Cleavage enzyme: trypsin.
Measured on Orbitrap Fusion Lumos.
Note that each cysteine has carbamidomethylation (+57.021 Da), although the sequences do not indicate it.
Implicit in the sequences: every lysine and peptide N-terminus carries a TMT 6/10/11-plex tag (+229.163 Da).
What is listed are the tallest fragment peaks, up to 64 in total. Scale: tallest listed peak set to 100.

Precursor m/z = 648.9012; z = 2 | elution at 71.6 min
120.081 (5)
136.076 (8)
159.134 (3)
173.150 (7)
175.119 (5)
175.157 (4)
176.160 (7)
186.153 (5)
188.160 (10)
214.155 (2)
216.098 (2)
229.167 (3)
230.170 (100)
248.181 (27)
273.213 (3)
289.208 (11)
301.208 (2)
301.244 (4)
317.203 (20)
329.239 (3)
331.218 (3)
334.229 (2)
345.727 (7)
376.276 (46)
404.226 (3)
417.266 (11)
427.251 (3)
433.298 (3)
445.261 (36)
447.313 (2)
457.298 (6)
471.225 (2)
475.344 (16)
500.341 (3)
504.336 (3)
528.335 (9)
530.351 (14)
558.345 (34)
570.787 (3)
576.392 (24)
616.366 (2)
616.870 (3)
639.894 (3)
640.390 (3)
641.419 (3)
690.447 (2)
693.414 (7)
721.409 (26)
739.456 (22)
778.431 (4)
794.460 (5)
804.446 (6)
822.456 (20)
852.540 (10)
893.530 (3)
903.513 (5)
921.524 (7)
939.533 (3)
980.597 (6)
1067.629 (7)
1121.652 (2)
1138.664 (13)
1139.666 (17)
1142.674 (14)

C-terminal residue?
K, that is, lysine.

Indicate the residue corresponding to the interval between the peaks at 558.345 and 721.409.
Subtraction gives 163.064, which matches the residue mass of tyrosine (Y) (163.063).

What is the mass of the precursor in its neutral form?
Multiplying (m/z − 1.00728) by 2 gives a neutral mass of 1295.788 Da.

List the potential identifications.
SQLYTVK - almost certain, 99%

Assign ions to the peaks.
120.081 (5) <?>
136.076 (8) <Imm-Y>
159.134 (3) <?>
173.150 (7) <?>
175.119 (5) <?>
175.157 (4) <?>
176.160 (7) <?>
186.153 (5) <?>
188.160 (10) <?>
214.155 (2) <?>
216.098 (2) <?>
229.167 (3) <?>
230.170 (100) <intact tag>
248.181 (27) <?>
273.213 (3) <?>
289.208 (11) <a1+>
301.208 (2) <?>
301.244 (4) <?>
317.203 (20) <b1+>
329.239 (3) <?>
331.218 (3) <?>
334.229 (2) <?>
345.727 (7) <?>
376.276 (46) <y1+>
404.226 (3) <?>
417.266 (11) <a2+>
427.251 (3) <b2-H2O+>
433.298 (3) <?>
445.261 (36) <b2+>
447.313 (2) <?>
457.298 (6) <?>
471.225 (2) <?>
475.344 (16) <y2+>
500.341 (3) <?>
504.336 (3) <?>
528.335 (9) <?>
530.351 (14) <a3+>
558.345 (34) <b3+>
570.787 (3) <?>
576.392 (24) <y3+>
616.366 (2) <?>
616.870 (3) <?>
639.894 (3) <p-H2O++>
640.390 (3) <p-NH3++>
641.419 (3) <?>
690.447 (2) <?>
693.414 (7) <a4+>
721.409 (26) <b4+>
739.456 (22) <y4+>
778.431 (4) <?>
794.460 (5) <a5+>
804.446 (6) <b5-H2O+>
822.456 (20) <b5+>
852.540 (10) <y5+>
893.530 (3) <a6+>
903.513 (5) <b6-H2O+>
921.524 (7) <b6+>
939.533 (3) <?>
980.597 (6) <y6+>
1067.629 (7) <?>
1121.652 (2) <?>
1138.664 (13) <?>
1139.666 (17) <?>
1142.674 (14) <?>

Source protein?
Delta(14)-sterol reductase LBR (Lbr, Q3U9G9), residues 34 to 40.

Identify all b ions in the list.
b1, b2, b3, b4, b5 and b6.